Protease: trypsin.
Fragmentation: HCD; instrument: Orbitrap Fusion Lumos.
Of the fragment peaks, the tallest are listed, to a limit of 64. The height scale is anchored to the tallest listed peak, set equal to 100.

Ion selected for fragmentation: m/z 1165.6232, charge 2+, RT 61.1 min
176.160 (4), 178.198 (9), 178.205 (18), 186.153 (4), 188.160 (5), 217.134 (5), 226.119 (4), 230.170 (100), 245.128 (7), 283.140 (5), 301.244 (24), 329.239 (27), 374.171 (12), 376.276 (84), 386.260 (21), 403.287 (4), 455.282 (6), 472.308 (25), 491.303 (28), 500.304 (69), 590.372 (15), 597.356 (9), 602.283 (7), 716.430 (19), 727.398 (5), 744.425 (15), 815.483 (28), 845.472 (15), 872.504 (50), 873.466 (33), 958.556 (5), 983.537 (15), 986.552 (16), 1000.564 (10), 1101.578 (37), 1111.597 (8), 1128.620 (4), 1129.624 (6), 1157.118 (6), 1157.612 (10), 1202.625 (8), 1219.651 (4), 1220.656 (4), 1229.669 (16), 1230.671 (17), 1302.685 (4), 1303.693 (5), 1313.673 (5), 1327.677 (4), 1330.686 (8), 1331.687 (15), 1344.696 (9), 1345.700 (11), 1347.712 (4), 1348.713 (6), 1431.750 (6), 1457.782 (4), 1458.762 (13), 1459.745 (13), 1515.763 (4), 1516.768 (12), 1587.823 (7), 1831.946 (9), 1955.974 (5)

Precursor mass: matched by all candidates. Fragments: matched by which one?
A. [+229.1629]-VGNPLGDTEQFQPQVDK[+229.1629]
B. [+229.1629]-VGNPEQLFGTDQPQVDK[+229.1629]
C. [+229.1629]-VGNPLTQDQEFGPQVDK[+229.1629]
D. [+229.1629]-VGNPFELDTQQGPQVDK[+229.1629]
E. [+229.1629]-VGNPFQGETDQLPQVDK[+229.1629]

[+229.1629]-VGNPFELDTQQGPQVDK[+229.1629], labeled D.

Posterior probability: 99%
Marked peaks: int(PF-CO) = 217.134; int(PQ) = 226.119; whole tag = 230.170; int(PF) = 245.128; int(QGP) = 283.140; a1 = 301.244; b1 = 329.239; int(PFE) = 374.171; y1 = 376.276; b2 = 386.260; a3 = 472.308; y2 = 491.303; b3 = 500.304; y3 = 590.372; b4 = 597.356; int(PFELD) = 602.283; a5 = 716.430; b5-NH3 = 727.398; b5 = 744.425; y5 = 815.483; a6 = 845.472; y6 = 872.504; b6 = 873.466; a7 = 958.556; y7-NH3 = 983.537; b7 = 986.552; y7 = 1000.564; b8 = 1101.578; y8-NH3 = 1111.597; y8 = 1128.620; precursor-NH3++ = 1157.118; precursor-NH3++ isotope = 1157.612; b9 = 1202.625; y9 = 1229.669; y9 isotope = 1230.671; a10 = 1302.685; a10 isotope = 1303.693; y10-NH3 = 1327.677; b10 = 1330.686; y10 = 1344.696; y10 isotope = 1345.700; y11 = 1457.782; b12 = 1515.763